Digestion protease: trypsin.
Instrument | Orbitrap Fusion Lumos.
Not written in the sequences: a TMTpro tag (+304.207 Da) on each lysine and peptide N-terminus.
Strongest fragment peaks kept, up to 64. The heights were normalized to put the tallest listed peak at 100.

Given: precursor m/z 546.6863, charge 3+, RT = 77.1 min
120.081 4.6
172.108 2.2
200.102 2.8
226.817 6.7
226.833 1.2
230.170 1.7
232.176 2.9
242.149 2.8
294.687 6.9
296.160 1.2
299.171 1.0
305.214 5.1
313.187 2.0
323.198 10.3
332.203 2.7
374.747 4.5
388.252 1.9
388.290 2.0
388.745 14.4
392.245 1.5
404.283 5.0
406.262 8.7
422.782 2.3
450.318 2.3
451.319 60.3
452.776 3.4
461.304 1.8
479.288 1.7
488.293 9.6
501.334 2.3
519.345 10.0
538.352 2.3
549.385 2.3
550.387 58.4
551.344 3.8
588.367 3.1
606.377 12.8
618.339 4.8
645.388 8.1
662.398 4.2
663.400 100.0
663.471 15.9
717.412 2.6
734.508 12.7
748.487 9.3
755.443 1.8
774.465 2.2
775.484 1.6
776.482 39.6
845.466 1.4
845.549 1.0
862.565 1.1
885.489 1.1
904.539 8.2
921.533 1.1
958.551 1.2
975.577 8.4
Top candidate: TISGIQALVK (confident, 99%)
Formula: C62[13C]14H134N14[15N]4O20
Mass error: -0.1 ppm
Explained intensity: 76%
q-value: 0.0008
Specificity: one end was not made by the enzyme
What each peak is: 451.319 -> y1; 550.387 -> y2; 663.471 -> y3; 734.508 -> y4; 862.565 -> y5; 406.262 -> b1; 519.345 -> b2; 606.377 -> b3; 663.400 -> b4; 776.482 -> b5; 904.539 -> b6; 975.577 -> b7; 501.334 -> b2-H2O; 588.367 -> b3-H2O; 645.388 -> b4-H2O; 958.551 -> b7-NH3; 748.487 -> a5; 172.108 -> internal-QA-CO; 200.102 -> internal-QA; 242.149 -> internal-IQ; 299.171 -> internal-GIQ; 313.187 -> internal-IQA; 305.214 -> tag ion